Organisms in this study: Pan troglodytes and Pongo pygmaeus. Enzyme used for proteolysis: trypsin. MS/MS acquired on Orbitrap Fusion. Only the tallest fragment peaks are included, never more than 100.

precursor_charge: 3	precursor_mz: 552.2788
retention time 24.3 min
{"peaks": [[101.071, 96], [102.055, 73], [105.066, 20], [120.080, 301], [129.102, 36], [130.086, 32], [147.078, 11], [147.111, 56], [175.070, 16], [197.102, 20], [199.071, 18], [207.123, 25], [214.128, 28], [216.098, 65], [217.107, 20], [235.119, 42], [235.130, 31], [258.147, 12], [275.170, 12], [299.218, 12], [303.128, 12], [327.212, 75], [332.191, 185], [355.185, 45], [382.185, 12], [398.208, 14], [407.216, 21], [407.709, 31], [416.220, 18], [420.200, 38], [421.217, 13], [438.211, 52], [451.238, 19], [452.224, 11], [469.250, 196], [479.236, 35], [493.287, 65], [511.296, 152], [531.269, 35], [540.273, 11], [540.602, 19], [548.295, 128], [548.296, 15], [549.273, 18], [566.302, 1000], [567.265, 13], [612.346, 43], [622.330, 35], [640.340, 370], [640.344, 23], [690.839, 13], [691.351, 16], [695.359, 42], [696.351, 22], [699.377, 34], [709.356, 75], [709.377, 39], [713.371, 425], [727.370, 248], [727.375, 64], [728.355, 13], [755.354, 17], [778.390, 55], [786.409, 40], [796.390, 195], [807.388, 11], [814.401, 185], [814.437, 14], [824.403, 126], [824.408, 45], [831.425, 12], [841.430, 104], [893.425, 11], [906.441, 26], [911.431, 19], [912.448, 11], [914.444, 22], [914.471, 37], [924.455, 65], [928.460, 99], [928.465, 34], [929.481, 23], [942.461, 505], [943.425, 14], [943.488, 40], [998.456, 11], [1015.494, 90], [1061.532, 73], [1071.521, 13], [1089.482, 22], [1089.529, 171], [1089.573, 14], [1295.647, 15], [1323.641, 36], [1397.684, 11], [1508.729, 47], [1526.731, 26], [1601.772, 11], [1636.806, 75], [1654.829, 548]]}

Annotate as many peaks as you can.
101.071 [immonium Q]; 102.055 [immonium E]; 120.080 [immonium F]; 129.102 [y1-H2O]; 130.086 [y1-NH3]; 147.111 [y1]; 175.070 [int SS]; 197.102 [b2-NH3]; 207.123 [int PH-CO]; 214.128 [b2]; 216.098 [int SQ]; 235.119 [int PH]; 235.130 [y4++]; 258.147 [y2-NH3]; 275.170 [y2]; 299.218 [a3]; 303.128 [int SSQ]; 327.212 [b3]; 332.191 [y3]; 355.185 [b7-H2O++]; 382.185 [int FPH]; 407.709 [b8++]; 420.200 [int PHGQ]; 421.217 [y7++]; 451.238 [y4-H2O]; 452.224 [y4-NH3]; 469.250 [y4]; 493.287 [b5-H2O]; 511.296 [b5]; 549.273 [y5-NH3]; 566.302 [y5]; 612.346 [a6]; 622.330 [b6-H2O]; 640.340 [b6]; 690.839 [b13++]; 696.351 [y6-NH3]; 699.377 [a7]; 709.356 [b7-H2O]; 713.371 [y6]; 727.375 [b7]; 786.409 [a8]; 796.390 [b8-H2O]; 814.401 [b8]; 824.403 [y7-NH3]; 841.430 [y7]; 911.431 [y8-NH3]; 914.471 [a9]; 924.455 [b9-H2O]; 928.465 [y8]; 942.461 [b9]; 998.456 [y9-NH3]; 1015.494 [y9]; 1061.532 [a10]; 1071.521 [b10-H2O]; 1089.529 [b10]; 1295.647 [a12]; 1323.641 [b12]; 1508.729 [b14]; 1654.829 [precursor]

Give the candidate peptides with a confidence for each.
GRLPSESSQFPHGQK
Estimated probability: 99%